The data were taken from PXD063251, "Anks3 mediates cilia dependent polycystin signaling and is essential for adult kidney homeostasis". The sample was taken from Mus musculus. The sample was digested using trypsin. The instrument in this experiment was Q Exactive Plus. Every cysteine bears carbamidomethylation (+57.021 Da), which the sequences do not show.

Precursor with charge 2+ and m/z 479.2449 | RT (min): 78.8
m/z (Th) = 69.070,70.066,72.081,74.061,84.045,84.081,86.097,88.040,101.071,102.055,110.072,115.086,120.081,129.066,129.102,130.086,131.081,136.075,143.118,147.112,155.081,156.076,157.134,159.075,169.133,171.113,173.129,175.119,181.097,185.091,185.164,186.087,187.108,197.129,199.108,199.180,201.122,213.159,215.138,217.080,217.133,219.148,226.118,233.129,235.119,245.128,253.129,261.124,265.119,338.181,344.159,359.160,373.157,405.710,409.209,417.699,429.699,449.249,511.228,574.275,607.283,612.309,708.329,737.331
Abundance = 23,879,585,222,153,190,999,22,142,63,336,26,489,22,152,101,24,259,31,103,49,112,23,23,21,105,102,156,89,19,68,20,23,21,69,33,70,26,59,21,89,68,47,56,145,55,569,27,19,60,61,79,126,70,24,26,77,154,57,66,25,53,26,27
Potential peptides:
1. FPTYPVPH | almost certain, 98%
Mods: none
Formula: C48H64N10O11
Calculated monoisotopic mass: 956.4756 Da
Precursor error: -0.4 ppm
Intensity explained: 56%
Bonds covered: 6 of 7
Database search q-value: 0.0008
From protein: Spermatid perinuclear RNA-binding protein (Strbp, Q91WM1)
Protein positions: 661-668
Neutral mass: 956.475 Da
Specificity: one end was not made by the enzyme
Order not fixed by the main ion series: P5-V6
Peaks accounted for: 70.066 (imm(P)), 72.081 (imm(V)), 74.061 (imm(T)), 110.072 (imm(H)), 120.081 (imm(F)), 136.075 (imm(Y)), 156.076 (y1), 169.133 (internal PV-CO), 171.113 (internal PT-CO), 181.097 (internal PT-H2O), 197.129 (internal PV), 199.108 (internal PT), 217.133 (a2), 233.129 (internal YP-CO), 235.119 (y2-H2O), 245.128 (b2), 253.129 (y2), 261.124 (internal YP), 265.119 (internal TY), 405.710 (y7^2+), 449.249 (y4), 612.309 (y5)